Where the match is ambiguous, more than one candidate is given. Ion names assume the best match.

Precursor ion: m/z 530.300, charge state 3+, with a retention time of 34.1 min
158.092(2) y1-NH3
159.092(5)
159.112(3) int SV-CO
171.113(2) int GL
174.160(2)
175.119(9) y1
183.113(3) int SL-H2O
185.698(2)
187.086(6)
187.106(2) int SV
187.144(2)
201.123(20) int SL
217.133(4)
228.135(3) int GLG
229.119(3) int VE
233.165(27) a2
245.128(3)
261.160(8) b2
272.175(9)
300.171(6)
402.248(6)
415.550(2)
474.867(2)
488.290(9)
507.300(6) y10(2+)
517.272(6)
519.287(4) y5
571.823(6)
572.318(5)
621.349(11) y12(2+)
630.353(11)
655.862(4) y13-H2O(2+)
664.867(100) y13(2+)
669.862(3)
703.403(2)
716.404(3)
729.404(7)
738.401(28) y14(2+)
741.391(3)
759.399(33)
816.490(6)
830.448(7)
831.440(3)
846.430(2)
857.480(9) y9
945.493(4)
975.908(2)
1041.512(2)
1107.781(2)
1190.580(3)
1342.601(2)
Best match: LFSVERPAGLGSSLR
Estimated confidence: high, 99%
Other candidates: nothing close
Chemical formula: C70H117N21O21
Cleavages seen: 7 of 14
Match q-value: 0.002
Observed mass: 1587.878 Da

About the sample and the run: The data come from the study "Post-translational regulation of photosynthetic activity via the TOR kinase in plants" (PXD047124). Source organism: Nicotiana benthamiana. The study asks how TOR kinase regulates the chloroplast ppGpp synthase RSH3. Proteomic runs in Nicotiana benthamiana leaves test proximity labelling of proteins by TurboID-LST8 against a TurboID-YFP control (with or without co-expressed RSH3-GFP, 30 min or 2 h biotin). They also map phosphosites on immunoprecipitated RSH3 N-terminal region-GFP after TOR inhibition with AZD-8055 or a mock control. Conditions of this sample: material: leaf; treatment: biotin labelling; time: 30 min; extract: streptavidin enrichment of biotinylated proteins. Cleaved with trypsin. Spectra were recorded on Q Exactive using HCD fragmentation.